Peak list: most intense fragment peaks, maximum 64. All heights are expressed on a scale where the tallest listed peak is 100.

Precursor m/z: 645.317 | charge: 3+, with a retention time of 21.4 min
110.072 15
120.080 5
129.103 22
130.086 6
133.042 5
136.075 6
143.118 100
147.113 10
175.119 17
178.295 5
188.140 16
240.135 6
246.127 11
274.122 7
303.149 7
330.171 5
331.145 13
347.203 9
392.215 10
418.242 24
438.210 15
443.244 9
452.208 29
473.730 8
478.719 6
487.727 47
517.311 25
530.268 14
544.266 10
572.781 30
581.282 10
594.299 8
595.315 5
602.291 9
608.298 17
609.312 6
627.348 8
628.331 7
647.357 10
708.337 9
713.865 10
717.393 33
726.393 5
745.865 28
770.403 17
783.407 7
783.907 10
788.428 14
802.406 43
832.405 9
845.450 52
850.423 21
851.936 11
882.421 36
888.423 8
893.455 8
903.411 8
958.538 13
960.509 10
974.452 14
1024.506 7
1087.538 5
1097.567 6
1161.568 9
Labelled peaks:
- y1+ +K, 147.11
- y4+ +SGT, 392.22
- y9+, 1024.51
- y10+ +H, 1161.57
- y10++, 581.28
- y13++ +SEI, 745.87
- y14++ +L, 802.41
- y15++ +C[Carbamidomethyl], 882.42
- b2+ +[Carbamidomethyl]-LC[Carbamidomethyl], 331.15
- y1-H2O+, 129.10
- y1-NH3+, 130.09
- y8-CH4SO+, 832.41
- y9-CH4SO+, 960.51
- y10-CH4SO+, 1097.57
- y13-CH4SO++, 713.87
- y14-CH4SO++, 770.40
- y15-CH4SO++, 850.42
- a1+, 143.12
- a2+, 303.15
- imm(H), 110.07
- imm(C(cam)), 133.04
Sequence: [Carbamidomethyl]-LC[Carbamidomethyl]LSEIHKM[Oxidation]EEVSGTK
Match probability: 35%
Not ruled out: none close
Measured neutral mass: 1932.929 Da

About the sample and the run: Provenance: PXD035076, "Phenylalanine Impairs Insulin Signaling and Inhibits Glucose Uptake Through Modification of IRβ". Sample organism: Homo sapiens. FLAG-tagged insulin receptor expressed in HepG2 cells, anti-FLAG magnetic bead pulldown, on-bead trypsin digestion; data-dependent LC-MS/MS on Orbitrap Fusion Lumos with HCD, compared against synthetic standard peptides. The sample: strain: HepG2; material: cells; genotype: ectopic expression of FLAG-tagged insulin receptor; extract: anti-FLAG immunoprecipitation of insulin receptor, on-bead trypsin digest. Digestion of the proteins employed trypsin. The peptide ions were fragmented by HCD; the mass spectrometer was Orbitrap Fusion Lumos.